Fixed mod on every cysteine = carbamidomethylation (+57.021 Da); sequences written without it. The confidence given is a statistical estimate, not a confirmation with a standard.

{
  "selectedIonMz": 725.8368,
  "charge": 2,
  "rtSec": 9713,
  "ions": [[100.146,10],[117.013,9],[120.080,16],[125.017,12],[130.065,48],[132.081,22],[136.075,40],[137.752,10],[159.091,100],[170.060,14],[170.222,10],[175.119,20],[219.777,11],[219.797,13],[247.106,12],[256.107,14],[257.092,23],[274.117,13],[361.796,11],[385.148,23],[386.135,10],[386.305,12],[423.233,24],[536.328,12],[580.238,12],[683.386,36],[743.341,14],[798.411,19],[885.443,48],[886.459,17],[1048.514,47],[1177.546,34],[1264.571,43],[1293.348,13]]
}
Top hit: WSEYSDFLTFR 0.99
Molecular formula: C69H91N15O20
Monoisotopic mass: 1449.6565 Da
Explained intensity: 62%
Bonds covered: 8 of 10
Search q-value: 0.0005
From protein: Photosystem I P700 chlorophyll a apoprotein A1 (psaA, Q8MFA3)
Cleavage: one end was not made by the enzyme
Annotation: 175.12 = y1, 423.23 = y3, 683.39 = y5, 798.41 = y6, 885.44 = y7, 1048.51 = y8, 1177.55 = y9, 1264.57 = y10, 274.12 = b2, 256.11 = b2-18, 385.15 = b3-18, 120.08 = immonium F, 136.08 = immonium Y, 159.09 = immonium W

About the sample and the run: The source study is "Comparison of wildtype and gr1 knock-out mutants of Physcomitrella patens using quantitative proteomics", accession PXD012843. The sample originates from Physcomitrium patens. Sample conditions: material: protonema; treatment: high light; time: 1 h; mixed genotypes: wild type background (plastid roGFP2 sensor line) and gr1 knockout. Enzyme used for proteolysis: trypsin. Instrument: Q Exactive (fragmentation by HCD).